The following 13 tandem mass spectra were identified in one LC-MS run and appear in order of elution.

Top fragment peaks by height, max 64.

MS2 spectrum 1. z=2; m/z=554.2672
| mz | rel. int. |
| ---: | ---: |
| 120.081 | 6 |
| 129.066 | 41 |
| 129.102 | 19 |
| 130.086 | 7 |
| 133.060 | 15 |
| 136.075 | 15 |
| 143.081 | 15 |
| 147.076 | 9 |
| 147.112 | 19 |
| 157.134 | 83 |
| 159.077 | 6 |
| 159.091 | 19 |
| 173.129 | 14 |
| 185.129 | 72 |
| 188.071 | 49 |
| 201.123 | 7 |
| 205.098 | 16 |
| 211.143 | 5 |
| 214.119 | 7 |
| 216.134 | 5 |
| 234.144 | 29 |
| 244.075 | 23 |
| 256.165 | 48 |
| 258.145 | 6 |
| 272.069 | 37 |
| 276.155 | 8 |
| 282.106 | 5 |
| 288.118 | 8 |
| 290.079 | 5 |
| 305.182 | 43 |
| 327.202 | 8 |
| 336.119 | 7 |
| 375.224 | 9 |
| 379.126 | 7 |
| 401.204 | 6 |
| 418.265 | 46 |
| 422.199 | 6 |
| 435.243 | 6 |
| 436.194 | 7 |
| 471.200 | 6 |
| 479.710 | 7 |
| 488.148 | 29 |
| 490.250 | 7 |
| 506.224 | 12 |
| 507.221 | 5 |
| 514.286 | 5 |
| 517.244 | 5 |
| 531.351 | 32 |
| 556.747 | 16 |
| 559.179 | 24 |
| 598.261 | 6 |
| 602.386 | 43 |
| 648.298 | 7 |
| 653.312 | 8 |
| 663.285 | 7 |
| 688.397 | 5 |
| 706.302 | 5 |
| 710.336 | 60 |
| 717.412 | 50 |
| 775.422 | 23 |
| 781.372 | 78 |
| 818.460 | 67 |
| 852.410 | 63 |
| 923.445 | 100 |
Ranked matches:
- EC[Carbamidomethyl]TDALLASK, probability 90%
Peak identities: 818.460 y8, 717.412 y7, 418.265 y4, 305.182 y3, 602.386 y6, 272.069 b2-H2O, 531.351 y5, 234.144 y2, 488.148 b4-H2O, 559.179 b5-H2O, 147.112 y1, 129.102 y1-H2O, 288.118 int(TDA), 130.086 y1-NH3, 401.204 int(TDAL), 216.134 y2-H2O, 290.079 b2
Further peaks fit a co-eluting peptide: ALAAAGYDVEK (2+), giving 185.129 b2, 256.165 b3, 276.155 y2, 327.202 b4, 375.224 y3, 490.250 y4, 653.312 y5, 710.336 y6, 781.372 y7, 852.410 y8, 923.445 y9

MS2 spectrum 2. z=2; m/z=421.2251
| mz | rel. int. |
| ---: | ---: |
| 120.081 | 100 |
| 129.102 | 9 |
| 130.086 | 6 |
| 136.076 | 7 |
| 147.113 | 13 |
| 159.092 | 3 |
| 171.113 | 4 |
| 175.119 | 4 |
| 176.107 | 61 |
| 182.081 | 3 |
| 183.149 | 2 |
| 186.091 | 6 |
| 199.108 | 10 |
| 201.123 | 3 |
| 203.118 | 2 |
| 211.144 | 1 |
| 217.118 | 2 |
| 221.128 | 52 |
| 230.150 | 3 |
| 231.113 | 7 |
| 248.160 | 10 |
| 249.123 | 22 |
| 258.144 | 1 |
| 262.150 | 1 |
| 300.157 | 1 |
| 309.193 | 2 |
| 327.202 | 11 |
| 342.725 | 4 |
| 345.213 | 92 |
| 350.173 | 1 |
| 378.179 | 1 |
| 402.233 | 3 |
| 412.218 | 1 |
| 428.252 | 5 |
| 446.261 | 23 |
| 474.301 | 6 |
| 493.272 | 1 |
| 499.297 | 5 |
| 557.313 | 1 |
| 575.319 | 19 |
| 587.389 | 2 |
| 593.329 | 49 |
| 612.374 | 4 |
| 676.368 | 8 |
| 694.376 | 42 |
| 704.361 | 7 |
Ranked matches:
- FTFTPTK, probability 99%
Peak identities: 120.081 immonium F, 345.213 y3, 221.128 a2, 593.329 y5, 694.376 y6, 446.261 y4, 249.123 b2, 575.319 y5-H2O, 147.113 y1, 327.202 y3-H2O, 248.160 y2, 199.108 int(TP), 129.102 y1-H2O, 676.368 y6-H2O, 231.113 b2-H2O, 130.086 y1-NH3, 428.252 y4-H2O, 171.113 int(TP-CO), 230.150 y2-H2O, 378.179 b3-H2O, 350.173 int(TFT), 412.218 precursor-H2O++, 300.157 int(TPT)

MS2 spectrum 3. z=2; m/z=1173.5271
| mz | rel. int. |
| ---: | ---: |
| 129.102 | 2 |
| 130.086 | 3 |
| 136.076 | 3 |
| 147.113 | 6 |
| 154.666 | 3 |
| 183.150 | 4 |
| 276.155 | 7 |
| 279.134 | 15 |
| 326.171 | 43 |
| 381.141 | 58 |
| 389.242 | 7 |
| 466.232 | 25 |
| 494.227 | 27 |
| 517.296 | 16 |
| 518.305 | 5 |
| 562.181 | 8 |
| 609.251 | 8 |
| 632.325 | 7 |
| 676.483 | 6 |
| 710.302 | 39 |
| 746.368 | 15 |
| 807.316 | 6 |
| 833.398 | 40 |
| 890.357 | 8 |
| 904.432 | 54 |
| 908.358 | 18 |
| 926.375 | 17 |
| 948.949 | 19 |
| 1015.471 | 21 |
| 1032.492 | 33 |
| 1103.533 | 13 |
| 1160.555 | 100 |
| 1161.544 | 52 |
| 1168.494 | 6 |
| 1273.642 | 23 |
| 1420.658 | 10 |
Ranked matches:
- [Gln->pyro-Glu]-QGDPLDTDTM[Oxidation]IGAQASNDQLEK, probability 98%
Peak identities: 1160.555 y11, 381.141 b4, 904.432 y8, 326.171 int(DPL), 833.398 y7, 710.302 b7, 1032.492 y9, 494.227 b5, 466.232 a5, 1273.642 y12, 1015.471 y9-NH3, 908.358 b9-H2O, 926.375 b9, 517.296 y4, 746.368 y6, 1103.533 y10, 1420.658 y13, 609.251 b6, 632.325 y5, 389.242 y3, 276.155 y2, 1168.494 b11-H2O, 147.113 y1, 807.316 b8-H2O, 130.086 y1-NH3, 129.102 y1-H2O

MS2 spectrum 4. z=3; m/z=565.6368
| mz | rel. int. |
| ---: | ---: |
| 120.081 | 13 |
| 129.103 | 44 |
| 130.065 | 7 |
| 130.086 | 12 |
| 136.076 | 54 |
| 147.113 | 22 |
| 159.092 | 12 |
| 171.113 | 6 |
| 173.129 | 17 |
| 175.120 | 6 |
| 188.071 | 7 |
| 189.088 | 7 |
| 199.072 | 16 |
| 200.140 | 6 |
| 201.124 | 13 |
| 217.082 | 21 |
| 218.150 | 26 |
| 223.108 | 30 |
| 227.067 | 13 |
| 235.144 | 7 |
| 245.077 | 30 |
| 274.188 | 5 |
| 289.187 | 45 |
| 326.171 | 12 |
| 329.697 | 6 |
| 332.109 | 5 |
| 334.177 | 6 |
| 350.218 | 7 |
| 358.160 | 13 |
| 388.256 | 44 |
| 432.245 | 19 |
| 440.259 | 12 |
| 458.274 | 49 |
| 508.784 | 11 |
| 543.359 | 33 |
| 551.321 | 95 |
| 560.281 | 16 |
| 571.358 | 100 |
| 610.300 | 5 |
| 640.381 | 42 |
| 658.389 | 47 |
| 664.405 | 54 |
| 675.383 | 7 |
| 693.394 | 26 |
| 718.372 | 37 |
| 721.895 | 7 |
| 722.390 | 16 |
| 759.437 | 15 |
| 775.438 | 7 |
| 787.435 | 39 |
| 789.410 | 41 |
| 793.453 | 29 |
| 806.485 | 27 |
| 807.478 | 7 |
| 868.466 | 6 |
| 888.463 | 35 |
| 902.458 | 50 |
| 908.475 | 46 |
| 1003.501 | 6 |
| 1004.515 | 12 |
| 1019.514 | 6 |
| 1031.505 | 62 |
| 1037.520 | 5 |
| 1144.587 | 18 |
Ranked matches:
- RLTSLSEDELYVAAK, probability 99%
Peak identities: 571.358 b5, 551.321 y5, 1031.505 b9, 136.076 immonium Y, 664.405 y6, 902.458 b8, 458.274 b4, 658.389 b6, 908.475 y8, 289.187 y3, 129.103 y1-H2O, 388.256 y4, 640.381 b6-H2O, 787.435 b7, 543.359 a5, 245.077 int(ED), 793.453 y7, 218.150 y2, 147.113 y1, 217.082 int(SE), 1144.587 b10, 199.072 int(SE-H2O), 759.437 a7, 227.067 int(ED-H2O), 201.124 y2-NH3, 358.160 int(DEL), 130.086 y1-NH3, 440.259 b4-H2O, 189.088 int(TS), 775.438 y7-H2O, 1003.501 a9, 334.177 int(YVA), 329.697 b6++, 200.140 y2-H2O, 1019.514 y9-H2O, 171.113 int(VA), 1037.520 y9, 332.109 int(SED)
Further peaks fit a co-eluting peptide: IHVITELVAGQTPSTK (3+), giving 350.218 b3, 432.245 y4, 693.394 b6, 718.372 y7, 789.410 y8

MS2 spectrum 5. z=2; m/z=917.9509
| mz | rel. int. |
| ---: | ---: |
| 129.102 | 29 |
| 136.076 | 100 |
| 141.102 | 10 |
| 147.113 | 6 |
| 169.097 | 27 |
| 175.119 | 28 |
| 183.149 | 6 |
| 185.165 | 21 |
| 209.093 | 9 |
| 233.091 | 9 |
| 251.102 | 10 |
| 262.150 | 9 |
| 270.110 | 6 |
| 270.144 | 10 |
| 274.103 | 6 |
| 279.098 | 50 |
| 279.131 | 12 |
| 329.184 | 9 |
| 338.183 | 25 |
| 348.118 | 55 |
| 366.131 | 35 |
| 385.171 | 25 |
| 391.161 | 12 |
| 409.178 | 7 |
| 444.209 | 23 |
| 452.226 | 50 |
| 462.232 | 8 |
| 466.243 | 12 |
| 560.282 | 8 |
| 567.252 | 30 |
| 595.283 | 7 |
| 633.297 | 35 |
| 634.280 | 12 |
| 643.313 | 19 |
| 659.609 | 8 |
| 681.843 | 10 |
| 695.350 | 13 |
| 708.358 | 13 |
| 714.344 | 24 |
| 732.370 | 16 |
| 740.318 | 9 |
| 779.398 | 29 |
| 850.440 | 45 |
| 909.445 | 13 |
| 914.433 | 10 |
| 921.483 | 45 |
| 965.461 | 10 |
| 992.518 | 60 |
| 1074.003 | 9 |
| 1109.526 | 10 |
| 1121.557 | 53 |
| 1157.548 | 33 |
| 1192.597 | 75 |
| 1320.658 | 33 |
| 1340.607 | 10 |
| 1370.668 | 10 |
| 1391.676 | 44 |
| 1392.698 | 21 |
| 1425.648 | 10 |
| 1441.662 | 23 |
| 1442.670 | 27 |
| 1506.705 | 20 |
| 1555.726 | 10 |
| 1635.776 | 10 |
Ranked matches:
- KAEDAQAEAAAALEQYR, probability 99%
Peak identities: 136.076 immonium Y, 1192.597 y11, 992.518 y9, 1121.557 y10, 850.440 y7, 921.483 y8, 1391.676 y13, 1320.658 y12, 779.398 y6, 175.119 y1, 338.183 y2, 714.344 b7, 444.209 b4, 1506.705 y14, 643.313 b6, 909.445 precursor-NH3++, 708.358 y5, 466.243 y3, 1635.776 y15, 914.433 b9, 1109.526 b12-H2O, 329.184 b3, 595.283 y4

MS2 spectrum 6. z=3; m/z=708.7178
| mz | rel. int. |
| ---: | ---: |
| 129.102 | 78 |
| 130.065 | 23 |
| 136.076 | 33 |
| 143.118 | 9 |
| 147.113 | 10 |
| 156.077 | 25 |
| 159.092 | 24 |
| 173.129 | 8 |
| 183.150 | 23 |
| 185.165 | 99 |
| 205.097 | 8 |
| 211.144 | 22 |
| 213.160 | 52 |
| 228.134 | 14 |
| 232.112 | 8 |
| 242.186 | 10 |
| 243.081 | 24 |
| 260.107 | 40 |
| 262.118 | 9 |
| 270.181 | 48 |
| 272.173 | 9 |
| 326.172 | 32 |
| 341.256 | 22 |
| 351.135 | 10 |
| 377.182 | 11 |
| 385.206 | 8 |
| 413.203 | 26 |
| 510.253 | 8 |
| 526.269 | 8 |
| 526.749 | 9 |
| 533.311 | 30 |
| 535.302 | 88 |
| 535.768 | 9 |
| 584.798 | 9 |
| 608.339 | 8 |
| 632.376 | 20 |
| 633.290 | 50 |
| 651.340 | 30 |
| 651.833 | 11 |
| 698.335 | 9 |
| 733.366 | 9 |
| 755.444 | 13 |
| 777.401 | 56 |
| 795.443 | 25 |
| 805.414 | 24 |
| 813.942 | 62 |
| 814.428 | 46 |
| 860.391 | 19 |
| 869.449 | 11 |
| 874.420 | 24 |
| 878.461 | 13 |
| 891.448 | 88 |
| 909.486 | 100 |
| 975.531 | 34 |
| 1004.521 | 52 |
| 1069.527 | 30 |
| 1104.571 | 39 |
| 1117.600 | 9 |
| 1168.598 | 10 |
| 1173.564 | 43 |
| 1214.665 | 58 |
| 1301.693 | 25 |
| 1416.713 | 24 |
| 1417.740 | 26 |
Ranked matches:
- IVGVEPIDSPILNGGQPGPHK, probability 99%
Peak identities: 185.165 a2, 891.448 y9, 535.302 y5, 129.102 y1-H2O, 813.942 y16++, 1214.665 y12, 777.401 y8, 1004.521 y10, 213.160 b2, 270.181 b3, 326.172 int(VEP), 651.340 y13++, 413.203 int(PIDS), 1301.693 y13, 1416.713 y14, 874.420 y9-NH3, 805.414 y16-NH3++, 183.150 int(PI-CO), 211.144 int(PI), 228.134 int(LN), 878.461 y17++, 869.449 y17-H2O++, 242.186 a3, 147.113 y1, 1117.600 y11, 385.206 int(VGVE), 510.253 int(PIDSP)

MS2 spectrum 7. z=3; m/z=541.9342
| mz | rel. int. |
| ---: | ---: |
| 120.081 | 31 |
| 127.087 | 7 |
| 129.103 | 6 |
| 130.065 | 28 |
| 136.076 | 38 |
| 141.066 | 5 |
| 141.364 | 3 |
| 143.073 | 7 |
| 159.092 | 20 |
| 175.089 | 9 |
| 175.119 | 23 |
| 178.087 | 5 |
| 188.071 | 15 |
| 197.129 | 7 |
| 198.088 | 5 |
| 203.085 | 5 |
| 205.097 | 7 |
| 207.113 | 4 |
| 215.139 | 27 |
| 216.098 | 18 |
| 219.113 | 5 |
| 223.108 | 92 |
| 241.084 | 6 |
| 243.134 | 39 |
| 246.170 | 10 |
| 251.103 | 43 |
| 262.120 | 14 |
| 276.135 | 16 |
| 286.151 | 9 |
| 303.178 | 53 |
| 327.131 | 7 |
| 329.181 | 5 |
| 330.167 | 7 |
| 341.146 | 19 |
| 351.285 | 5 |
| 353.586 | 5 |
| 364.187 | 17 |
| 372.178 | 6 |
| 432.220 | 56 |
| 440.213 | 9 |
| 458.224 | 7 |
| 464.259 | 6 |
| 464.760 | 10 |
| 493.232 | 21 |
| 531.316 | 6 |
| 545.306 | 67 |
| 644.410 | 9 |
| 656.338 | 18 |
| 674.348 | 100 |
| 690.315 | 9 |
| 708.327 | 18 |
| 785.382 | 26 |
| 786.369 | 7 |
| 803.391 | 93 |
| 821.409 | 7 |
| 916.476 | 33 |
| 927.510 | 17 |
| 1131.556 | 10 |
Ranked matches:
- SYLESQLEELEQR, probability 99%
Peak identities: 674.348 y5, 803.391 y6, 223.108 a2, 545.306 y4, 432.220 y3, 303.178 y2, 251.103 b2, 243.134 int(LE), 136.076 immonium Y, 916.476 y7, 215.139 int(LE-CO), 785.382 y6-H2O, 175.119 y1, 493.232 b4, 656.338 y5-H2O, 708.327 b6, 216.098 int(SQ), 364.187 b3, 1131.556 y9, 286.151 y2-NH3, 690.315 b6-H2O, 786.369 y6-NH3, 330.167 int(LES), 458.224 int(LESQ), 821.409 b7, 372.178 int(LEE), 198.088 int(SQ-H2O), 329.181 int(SQL)

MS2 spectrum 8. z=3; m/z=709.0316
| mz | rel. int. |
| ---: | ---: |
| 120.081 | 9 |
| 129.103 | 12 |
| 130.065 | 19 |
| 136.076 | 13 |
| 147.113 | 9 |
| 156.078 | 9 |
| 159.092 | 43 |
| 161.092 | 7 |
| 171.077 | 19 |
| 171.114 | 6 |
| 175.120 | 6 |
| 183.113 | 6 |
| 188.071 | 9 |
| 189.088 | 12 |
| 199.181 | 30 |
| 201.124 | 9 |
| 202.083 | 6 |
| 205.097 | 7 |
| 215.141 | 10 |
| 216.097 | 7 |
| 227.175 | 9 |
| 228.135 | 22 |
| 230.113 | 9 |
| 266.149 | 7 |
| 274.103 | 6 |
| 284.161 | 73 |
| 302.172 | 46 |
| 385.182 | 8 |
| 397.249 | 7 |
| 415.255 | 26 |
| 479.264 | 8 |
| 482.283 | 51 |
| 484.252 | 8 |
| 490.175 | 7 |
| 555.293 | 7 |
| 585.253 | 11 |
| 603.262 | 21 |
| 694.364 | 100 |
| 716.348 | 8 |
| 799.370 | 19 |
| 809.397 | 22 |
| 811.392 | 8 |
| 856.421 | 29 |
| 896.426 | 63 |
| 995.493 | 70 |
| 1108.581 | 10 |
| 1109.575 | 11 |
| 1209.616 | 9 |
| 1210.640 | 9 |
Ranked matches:
- STLLIDSADTLVSDPDHGLR, probability 99%
Peak identities: 694.364 y6, 284.161 b3-H2O, 995.493 y9, 896.426 y8, 482.283 y4, 302.172 b3, 199.181 int(LL-CO), 415.255 b4, 809.397 y7, 799.370 y15++, 171.077 b2-H2O, 189.088 b2, 215.141 int(TL), 1108.581 y10, 1209.616 y11, 227.175 int(LL), 397.249 b4-H2O, 161.092 a2, 175.120 y1, 274.103 int(DSA), 171.114 int(GL)

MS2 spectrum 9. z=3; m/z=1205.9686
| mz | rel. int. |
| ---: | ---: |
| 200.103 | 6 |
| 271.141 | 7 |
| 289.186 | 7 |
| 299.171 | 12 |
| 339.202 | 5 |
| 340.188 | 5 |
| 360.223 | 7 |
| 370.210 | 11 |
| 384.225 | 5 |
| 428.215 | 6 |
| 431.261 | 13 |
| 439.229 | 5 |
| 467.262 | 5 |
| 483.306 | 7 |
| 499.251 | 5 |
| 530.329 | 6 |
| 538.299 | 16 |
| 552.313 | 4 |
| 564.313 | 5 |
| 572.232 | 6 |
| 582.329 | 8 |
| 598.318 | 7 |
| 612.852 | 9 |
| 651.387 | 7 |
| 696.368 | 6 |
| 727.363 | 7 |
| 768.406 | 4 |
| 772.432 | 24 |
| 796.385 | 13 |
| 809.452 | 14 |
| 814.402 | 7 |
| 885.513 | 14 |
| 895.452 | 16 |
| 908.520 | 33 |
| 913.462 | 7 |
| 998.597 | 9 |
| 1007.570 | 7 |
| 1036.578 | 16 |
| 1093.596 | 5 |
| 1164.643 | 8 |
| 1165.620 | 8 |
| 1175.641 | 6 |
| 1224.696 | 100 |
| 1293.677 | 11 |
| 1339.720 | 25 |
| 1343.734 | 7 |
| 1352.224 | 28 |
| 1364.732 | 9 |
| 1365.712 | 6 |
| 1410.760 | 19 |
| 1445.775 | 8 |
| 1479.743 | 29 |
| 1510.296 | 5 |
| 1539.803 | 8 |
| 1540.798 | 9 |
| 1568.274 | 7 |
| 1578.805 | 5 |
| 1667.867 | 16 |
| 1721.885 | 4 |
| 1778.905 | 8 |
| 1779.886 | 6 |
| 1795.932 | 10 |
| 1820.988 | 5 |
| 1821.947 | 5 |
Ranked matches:
- VAQALDESVPAADKVNLVQGAEADPELINQVAAAAK, probability 99%
Peak identities: 1224.696 y12, 1479.743 b29++, 1352.224 y27++, 1339.720 y13, 772.432 y8, 1410.760 y14, 1667.867 y17, 895.452 b9-H2O, 885.513 y9, 796.385 b8-H2O, 431.261 y5, 299.171 b3, 370.210 b4, 1795.932 y18, 612.852 y12++, 1540.798 y15 iso1, 998.597 y10, 1539.803 y15, 582.329 int(PAADKV), 1778.905 y18-NH3, 360.223 y4, 598.318 b6, 271.141 int(AQA), 727.363 b7, 913.462 b9, 289.186 y3, 814.402 b8, 200.103 int(AQ), 530.329 y6, 428.215 int(QALD), 384.225 int(AQAL), 1820.988 b18, 339.202 int(VPAA), 340.188 int(PEL), 1721.885 b17

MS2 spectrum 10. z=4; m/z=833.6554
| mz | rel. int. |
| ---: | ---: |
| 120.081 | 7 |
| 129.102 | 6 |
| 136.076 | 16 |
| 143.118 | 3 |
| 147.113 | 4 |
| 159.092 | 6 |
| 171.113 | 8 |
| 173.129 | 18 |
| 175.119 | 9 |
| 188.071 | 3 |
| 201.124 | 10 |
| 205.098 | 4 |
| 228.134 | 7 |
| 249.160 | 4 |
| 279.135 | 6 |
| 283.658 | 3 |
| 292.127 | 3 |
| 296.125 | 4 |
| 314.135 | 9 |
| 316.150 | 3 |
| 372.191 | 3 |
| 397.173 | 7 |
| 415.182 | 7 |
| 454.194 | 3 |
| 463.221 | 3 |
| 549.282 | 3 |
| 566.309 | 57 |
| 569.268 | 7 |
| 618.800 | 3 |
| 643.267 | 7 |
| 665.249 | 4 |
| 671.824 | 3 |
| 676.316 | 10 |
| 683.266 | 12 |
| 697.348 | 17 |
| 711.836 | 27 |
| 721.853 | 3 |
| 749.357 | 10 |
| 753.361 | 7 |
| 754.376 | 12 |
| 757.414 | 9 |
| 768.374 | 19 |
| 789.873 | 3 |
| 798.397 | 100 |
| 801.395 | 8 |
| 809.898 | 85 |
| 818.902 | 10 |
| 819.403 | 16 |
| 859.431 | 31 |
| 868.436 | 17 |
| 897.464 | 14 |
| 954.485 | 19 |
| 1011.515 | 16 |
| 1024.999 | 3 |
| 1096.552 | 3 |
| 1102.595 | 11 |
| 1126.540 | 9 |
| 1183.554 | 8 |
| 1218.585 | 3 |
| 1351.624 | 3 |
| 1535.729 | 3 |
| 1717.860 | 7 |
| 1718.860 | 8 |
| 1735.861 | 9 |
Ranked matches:
- LYDALHTGEHVDALTVPTDTGNGGVTMPFFR, probability 99%
Peak identities: 798.397 y6, 809.898 b15-H2O++, 566.309 y4, 859.431 b16-H2O++, 711.836 b13++, 768.374 b14++, 954.485 y8, 173.129 int(TV-CO), 697.348 y5, 868.436 b16++, 136.076 immonium Y, 1011.515 y9, 819.403 b15++ iso1, 897.464 y7, 818.902 b15++, 676.316 b12++, 201.124 int(TV), 1735.861 b16, 175.119 y1, 314.135 int(PTD), 1718.860 b16-H2O iso1, 1717.860 b16-H2O, 569.268 b10++, 120.081 immonium F, 415.182 int(PTDT), 249.160 a2, 296.125 int(PTD-H2O), 789.873 y15-H2O++, 618.800 b11++, 1351.624 b12, 463.221 b4, 283.658 y4++, 1218.585 b11-H2O, 1024.999 b19++, 549.282 y4-NH3

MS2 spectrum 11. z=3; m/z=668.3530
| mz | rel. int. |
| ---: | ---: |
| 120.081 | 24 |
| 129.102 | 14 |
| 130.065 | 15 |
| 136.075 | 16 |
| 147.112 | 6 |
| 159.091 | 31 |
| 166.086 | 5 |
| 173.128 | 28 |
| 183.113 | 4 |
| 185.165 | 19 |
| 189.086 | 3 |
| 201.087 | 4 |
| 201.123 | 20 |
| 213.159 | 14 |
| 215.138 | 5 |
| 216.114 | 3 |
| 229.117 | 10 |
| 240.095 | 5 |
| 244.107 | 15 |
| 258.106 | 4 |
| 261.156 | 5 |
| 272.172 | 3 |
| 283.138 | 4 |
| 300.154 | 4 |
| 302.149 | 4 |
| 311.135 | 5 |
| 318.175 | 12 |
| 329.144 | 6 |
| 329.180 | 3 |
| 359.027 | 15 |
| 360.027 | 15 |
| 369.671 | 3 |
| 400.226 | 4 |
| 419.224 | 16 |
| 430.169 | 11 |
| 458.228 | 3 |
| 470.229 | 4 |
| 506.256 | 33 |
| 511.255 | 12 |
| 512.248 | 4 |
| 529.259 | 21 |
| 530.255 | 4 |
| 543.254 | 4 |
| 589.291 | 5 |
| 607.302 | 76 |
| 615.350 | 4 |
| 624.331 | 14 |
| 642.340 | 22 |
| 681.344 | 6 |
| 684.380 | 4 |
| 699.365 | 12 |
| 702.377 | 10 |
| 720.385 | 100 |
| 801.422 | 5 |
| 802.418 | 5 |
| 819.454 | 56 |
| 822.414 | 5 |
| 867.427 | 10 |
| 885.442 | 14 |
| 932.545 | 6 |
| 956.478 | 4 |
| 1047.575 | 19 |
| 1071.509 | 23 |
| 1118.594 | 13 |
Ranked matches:
- TVEQAIGWADIVITSTGNK, probability 99%
Peak identities: 720.385 y7, 607.302 y6, 819.454 y8, 506.256 y5, 159.091 immonium W, 173.128 a2, 1071.509 b10, 642.340 b6, 529.259 b5, 201.123 b2, 185.165 int(IV-CO), 1047.575 y10, 419.224 y4, 244.107 int(GW), 213.159 int(IV), 624.331 b6-H2O, 129.102 y1-H2O, 885.442 b8, 1118.594 y11, 511.255 b5-H2O, 699.365 b7, 318.175 y3, 430.169 int(GWAD), 867.427 b8-H2O, 229.117 int(VE), 702.377 y7-H2O, 329.144 int(EQA), 147.112 y1, 932.545 y9, 589.291 y6-H2O, 311.135 int(EQA-H2O), 802.418 y8-NH3, 215.138 int(IT), 261.156 y2, 240.095 int(EQ-H2O), 258.106 int(EQ), 956.478 b9, 300.154 int(ADI), 183.113 b2-H2O, 458.228 b4, 216.114 int(GW-CO), 189.086 int(TS)

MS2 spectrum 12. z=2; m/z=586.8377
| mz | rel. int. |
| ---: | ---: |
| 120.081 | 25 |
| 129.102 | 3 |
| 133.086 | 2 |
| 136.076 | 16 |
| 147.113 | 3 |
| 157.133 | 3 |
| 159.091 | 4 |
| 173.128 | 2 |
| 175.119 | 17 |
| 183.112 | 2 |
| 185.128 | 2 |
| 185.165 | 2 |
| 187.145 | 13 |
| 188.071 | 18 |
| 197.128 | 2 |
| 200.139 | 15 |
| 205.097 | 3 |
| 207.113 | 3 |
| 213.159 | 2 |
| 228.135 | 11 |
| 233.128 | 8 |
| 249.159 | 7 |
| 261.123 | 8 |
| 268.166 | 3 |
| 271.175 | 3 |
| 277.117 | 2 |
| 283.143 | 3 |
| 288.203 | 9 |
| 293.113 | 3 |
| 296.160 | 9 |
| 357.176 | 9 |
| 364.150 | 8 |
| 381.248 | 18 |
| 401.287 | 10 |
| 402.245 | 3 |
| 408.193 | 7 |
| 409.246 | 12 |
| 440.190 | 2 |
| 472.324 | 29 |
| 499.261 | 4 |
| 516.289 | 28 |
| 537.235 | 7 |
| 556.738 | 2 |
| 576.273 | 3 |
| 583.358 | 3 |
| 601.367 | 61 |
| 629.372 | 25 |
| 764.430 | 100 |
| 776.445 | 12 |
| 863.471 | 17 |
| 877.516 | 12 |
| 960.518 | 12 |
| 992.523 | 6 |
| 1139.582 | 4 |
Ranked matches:
- [Gln->pyro-Glu]-QLALYEALIR, probability 99%
Peak identities: 764.430 y6, 601.367 y5, 472.324 y4, 381.248 a4, 175.119 y1, 136.076 immonium Y, 409.246 b4, 877.516 y7, 401.287 y3, 296.160 b3, 288.203 y2, 364.150 int(YEA), 207.113 b2-H2O, 271.175 y2-NH3, 268.166 a3, 583.358 y5-H2O, 157.133 int(LA-CO), 293.113 int(YE), 197.128 a2, 185.128 int(LA)

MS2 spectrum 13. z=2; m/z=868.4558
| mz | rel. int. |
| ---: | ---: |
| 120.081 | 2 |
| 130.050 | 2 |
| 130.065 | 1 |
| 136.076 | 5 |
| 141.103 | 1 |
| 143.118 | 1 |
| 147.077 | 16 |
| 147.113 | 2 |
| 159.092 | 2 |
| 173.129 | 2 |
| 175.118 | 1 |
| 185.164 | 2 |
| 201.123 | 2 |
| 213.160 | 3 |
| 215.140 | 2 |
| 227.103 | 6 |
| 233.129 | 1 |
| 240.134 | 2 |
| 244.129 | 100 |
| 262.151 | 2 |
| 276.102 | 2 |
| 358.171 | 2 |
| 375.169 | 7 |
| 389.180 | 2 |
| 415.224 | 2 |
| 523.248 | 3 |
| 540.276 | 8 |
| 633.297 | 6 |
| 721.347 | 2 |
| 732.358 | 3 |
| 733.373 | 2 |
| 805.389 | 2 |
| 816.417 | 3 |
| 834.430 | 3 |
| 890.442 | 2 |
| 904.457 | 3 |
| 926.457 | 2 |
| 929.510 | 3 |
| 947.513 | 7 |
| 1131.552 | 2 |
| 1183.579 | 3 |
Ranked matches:
- TANATVYLIDSVLMPQ, probability 90%
Peak identities: 244.129 y2, 147.077 y1, 540.276 b6-H2O, 375.169 y3, 947.513 b9, 227.103 y2-NH3, 136.076 immonium Y, 929.510 b9-H2O, 834.430 b8, 816.417 b8-H2O, 213.160 int(VL), 1131.552 b11-H2O, 185.164 int(VL-CO), 358.171 b4, 130.050 y1-NH3, 721.347 b7, 173.129 int(TV-CO), 201.123 int(TV)

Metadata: The protease used was trypsin. For these measurements the instrument was Q Exactive and fragmentation was done by HCD.